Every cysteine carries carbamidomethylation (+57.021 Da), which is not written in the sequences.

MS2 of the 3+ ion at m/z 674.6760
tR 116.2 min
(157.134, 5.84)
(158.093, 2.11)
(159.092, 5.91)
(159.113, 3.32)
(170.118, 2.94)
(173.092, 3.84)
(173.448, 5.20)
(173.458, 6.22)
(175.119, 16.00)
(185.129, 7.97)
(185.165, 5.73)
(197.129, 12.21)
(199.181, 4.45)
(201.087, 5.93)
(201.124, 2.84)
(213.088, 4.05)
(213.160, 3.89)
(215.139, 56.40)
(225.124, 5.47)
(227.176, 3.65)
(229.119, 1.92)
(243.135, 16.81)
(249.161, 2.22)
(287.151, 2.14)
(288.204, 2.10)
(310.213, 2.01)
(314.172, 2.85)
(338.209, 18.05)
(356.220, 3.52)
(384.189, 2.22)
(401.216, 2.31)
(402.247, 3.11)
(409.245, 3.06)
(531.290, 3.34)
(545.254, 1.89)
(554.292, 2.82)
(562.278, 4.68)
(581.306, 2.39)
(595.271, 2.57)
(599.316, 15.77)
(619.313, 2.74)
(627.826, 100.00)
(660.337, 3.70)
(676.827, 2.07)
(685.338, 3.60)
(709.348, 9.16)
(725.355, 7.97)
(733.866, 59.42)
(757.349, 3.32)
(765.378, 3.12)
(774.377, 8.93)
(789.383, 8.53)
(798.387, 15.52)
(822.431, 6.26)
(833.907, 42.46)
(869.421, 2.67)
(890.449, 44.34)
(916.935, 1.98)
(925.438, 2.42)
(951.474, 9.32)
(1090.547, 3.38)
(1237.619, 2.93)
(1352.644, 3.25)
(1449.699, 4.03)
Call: EILAEPDFREIFNCIR
Conf.: 99%
Alternatives: none in contention
Modifications: only the fixed ones
Calculated monoisotopic mass: 2021.0040 Da
Mass error: +1.0 ppm
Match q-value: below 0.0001
Protein match: Putative iron-sulfur cluster-binding protein (HMPREF0397_1653, D5REL8)
Protein positions: 301-316
Taxon: Fusobacterium nucleatum
Order taken from the database: E1-I2, N13-C14
Annotation: 157.134: int(LA-CO) | 158.093: y1-NH3 | 173.092: int(AE-CO) | 175.119: y1 | 185.129: int(LA) | 199.181: int(IL-CO) | 201.087: int(AE) | 213.088: int(PD) | 215.139: a2 | 225.124: b2-H2O | 227.176: int(IL) | 243.135: b2 | 288.204: y2 | 314.172: int(LAE) | 338.209: b3-H2O | 356.220: b3 | 409.245: b4-H2O | 545.254: y4-NH3 | 554.292: y8^2 | 562.278: y4 | 619.313: y9-NH3^2 | 627.826: y9^2 | 676.827: y10-NH3^2 | 685.338: y10^2 | 709.348: y5 | 725.355: y11-NH3^2 | 733.866: y11^2 | 789.383: y12-H2O^2 | 798.387: y12^2 | 822.431: y6 | 833.907: y13^2 | 890.449: y14^2 | 951.474: y7 | 1090.547: y8-NH3 | 1237.619: y9-NH3 | 1352.644: y10-NH3 | 1449.699: y11-NH3
Probably mixed in: LGKFDYIICHGVFSWVNEEVQR/4 at m/z 674.84, with 402.247: y3 | 531.290: y4 | 660.337: y5 | 774.377: y6

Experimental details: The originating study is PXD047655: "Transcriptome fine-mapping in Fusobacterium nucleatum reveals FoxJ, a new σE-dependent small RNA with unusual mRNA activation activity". Sample organism: Fusobacterium nucleatum subsp. nucleatum ATCC 23726. Conditions of this sample: strain: ATCC 23726; material: cells; genome: NZ_CP028109.1. The enzyme used for digestion was trypsin. The peptide ions were fragmented by HCD; the mass spectrometer was Orbitrap Fusion.